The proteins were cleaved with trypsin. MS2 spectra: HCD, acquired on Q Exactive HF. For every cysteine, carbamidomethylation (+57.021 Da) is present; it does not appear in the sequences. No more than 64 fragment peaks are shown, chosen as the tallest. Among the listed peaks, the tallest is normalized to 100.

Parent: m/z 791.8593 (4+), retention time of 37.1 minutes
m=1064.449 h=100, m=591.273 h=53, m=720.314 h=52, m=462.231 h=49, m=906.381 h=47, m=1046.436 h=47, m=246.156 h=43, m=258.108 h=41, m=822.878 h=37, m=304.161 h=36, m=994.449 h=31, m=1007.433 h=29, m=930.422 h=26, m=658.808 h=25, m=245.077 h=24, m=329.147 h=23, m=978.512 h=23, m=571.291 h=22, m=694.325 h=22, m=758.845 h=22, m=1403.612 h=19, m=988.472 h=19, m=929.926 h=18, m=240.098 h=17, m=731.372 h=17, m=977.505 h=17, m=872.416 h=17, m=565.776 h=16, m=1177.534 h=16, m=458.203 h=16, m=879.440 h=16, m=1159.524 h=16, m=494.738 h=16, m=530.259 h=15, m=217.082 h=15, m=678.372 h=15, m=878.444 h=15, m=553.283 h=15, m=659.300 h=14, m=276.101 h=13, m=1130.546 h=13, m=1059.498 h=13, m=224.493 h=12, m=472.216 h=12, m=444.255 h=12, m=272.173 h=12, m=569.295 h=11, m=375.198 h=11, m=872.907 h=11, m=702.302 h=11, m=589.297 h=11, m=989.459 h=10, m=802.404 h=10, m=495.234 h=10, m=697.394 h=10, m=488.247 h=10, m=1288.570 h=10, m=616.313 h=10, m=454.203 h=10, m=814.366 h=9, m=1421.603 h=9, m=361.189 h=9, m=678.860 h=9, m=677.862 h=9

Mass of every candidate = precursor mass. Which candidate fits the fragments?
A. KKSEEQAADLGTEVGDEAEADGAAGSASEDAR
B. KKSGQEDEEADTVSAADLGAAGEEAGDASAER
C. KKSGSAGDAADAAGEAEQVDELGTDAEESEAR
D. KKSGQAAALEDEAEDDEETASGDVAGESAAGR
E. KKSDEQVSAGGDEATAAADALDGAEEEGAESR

Choice C, KKSGSAGDAADAAGEAEQVDELGTDAEESEAR. Totals of matched b and y ions: 5 for A, 4 for B, 25 for C, 2 for D and 2 for E.

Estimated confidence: confident, 99%
Marked peaks:
mz,ion
1064.45,y10
591.27,y5
720.31,y6
462.23,y4
906.38,y8
1046.44,y10-H2O
246.16,y2
258.11,int EQ
822.88,b18++
994.45,b21++
1007.43,y9
930.42,b20++ isotope
658.81,b15++
245.08,int DE
329.15,int AEQ
694.33,b16++
758.85,b17++
988.47,b11
929.93,b20++
240.10,int EQ-H2O
731.37,b8
872.42,b19++
565.78,b13++
1177.53,y11
1159.52,y11-H2O
494.74,b11++
530.26,b12++
217.08,int TD
1130.55,b13
1059.50,b12
375.20,y3
702.30,y6-H2O
802.40,b9
1288.57,y12-H2O
814.37,b18-NH3++
1421.60,y13